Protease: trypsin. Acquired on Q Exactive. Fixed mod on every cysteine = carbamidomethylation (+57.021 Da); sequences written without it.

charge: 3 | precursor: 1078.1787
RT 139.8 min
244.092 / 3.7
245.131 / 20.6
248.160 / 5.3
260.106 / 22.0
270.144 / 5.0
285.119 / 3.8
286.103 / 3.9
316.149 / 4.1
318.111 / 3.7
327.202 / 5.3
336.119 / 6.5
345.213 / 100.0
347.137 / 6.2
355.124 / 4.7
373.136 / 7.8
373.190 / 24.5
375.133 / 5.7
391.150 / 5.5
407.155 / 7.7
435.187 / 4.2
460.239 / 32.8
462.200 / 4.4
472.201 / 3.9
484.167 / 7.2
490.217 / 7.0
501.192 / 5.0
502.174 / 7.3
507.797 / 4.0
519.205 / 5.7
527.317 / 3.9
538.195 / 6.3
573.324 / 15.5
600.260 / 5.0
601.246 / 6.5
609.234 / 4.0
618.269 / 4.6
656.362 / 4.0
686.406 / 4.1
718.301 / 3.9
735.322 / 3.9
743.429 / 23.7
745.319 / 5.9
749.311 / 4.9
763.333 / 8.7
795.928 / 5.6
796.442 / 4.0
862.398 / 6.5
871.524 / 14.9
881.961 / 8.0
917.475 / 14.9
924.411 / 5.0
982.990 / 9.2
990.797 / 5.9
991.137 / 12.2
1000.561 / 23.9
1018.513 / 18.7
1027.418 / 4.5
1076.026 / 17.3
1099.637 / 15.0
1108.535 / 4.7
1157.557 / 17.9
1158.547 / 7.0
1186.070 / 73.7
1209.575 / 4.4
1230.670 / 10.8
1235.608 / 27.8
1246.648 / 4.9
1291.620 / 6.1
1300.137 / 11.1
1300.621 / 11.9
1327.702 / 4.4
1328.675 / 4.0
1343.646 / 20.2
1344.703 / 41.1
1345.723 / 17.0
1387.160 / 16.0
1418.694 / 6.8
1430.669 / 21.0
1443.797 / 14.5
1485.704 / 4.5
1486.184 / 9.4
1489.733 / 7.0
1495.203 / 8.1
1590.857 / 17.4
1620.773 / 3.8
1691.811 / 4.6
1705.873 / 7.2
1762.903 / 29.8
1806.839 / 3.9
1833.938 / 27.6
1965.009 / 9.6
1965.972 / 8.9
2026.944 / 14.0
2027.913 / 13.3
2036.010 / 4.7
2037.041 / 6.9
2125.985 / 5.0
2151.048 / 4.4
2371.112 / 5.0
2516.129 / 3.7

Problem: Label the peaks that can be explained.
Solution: {"y2": 248.16, "y3": 345.21, "y4": 460.24, "y5": 573.32, "y6": 686.41, "y7": 743.43, "y8": 871.52, "y9": 1000.56, "y10": 1099.64, "y11": 1230.67, "y13": 1443.80, "y14": 1590.86, "y14^2": 795.93, "y15": 1705.87, "y16": 1762.90, "y16^2": 881.96, "y17": 1833.94, "y17^2": 917.48, "y18^2": 982.99, "y19": 2036.01, "y19^2": 1018.51, "y20": 2151.05, "y20^2": 1076.03, "y21^2": 1157.56, "y22": 2371.11, "y22^2": 1186.07, "y23^2": 1235.61, "y24^2": 1300.14, "y25^2": 1343.65, "y27^2": 1430.67, "b2": 245.13, "b3": 373.19, "b7": 763.33, "b8": 862.40, "b26^2": 1387.16, "y3-H2O": 327.20, "y12-NH3": 1327.70, "y24-NH3^2": 1291.62, "y28-H2O^2": 1485.70, "y28-NH3^2": 1486.18, "b7-H2O": 745.32, "int AGD": 244.09, "int MQ": 260.11, "int SEV": 316.15, "int DAM": 318.11, "int GYD": 336.12, "int MQS": 347.14, "int MAGD": 375.13, "int GYDA": 407.16, "int VGYD": 435.19}

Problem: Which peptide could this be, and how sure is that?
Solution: IMQSSSEVGYDAMAGDFVNMVEKGIIDPTK
How sure: 0.99
Competing matches: none in contention

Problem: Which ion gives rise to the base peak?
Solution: m/z: 345.213 | Ion: y3 | Description: the last 3 residues (PTK), charge 1+